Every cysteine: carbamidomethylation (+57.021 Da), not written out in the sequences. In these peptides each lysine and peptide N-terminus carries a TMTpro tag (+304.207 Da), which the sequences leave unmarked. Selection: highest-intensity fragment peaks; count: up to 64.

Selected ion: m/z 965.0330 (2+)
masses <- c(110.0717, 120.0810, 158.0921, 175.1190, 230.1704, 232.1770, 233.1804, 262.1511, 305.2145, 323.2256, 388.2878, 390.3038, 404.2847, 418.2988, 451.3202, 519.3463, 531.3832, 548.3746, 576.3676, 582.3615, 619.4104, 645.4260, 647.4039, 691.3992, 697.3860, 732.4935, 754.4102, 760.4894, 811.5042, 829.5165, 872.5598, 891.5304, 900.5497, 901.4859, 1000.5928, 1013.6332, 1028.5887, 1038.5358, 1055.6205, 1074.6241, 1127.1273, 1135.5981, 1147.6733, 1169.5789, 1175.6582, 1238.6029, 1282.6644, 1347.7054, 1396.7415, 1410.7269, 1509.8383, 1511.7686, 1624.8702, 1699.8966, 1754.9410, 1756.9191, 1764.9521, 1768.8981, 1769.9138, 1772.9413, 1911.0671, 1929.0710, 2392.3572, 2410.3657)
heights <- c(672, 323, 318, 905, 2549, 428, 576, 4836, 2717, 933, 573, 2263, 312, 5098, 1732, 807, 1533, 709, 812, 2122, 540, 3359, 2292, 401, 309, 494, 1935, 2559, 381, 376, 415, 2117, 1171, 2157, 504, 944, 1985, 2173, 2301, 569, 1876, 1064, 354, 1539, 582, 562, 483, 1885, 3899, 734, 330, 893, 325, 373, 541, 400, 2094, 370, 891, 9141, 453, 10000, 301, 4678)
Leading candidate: LTGAIMHFGN(deam)MK
Probability correct: 99%
PTMs: deamidation on N10; Chemical formula: C74[13C]14H143N17[15N]4O22S2; Calculated mass: 1928.0509 Da; Backbone bonds with an ion: 11 of 11; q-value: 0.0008; Protein: Myosin heavy chain, cardiac muscle isoform isoform X3 (LOC103050634, A0A9F2QWV4); Protein positions: 441-452; Protein's organism: Python bivittatus; Order not fixed by the main ion series: none
Ions assigned:
110.07 → immonium H
120.08 → immonium F
305.21 → whole tag
390.30 → a1
418.30 → b1
451.32 → y1
519.35 → b2
548.37 → a3
576.37 → b3
582.36 → y2
619.41 → a4
647.40 → b4
697.39 → y3
732.49 → a5
754.41 → y4
760.49 → b5
891.53 → b6
901.49 → y5
1000.59 → a7
1028.59 → b7
1038.54 → y6
1169.58 → y7
1175.66 → b8
1282.66 → y8
1347.71 → b10
1410.73 → y10
1511.77 → y11
1929.07 → precursor

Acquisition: In terms of species, the sample is from Python bivittatus. Conditions of this sample: material: heart ventricle tissue; mixed: pooled feeding timepoints (TMT multiplex). Proteins were digested with trypsin. Instrument used: Q Exactive HF-X. Multiply charged fragments may be listed at their singly charged m/z, since the data were charge-deconvoluted.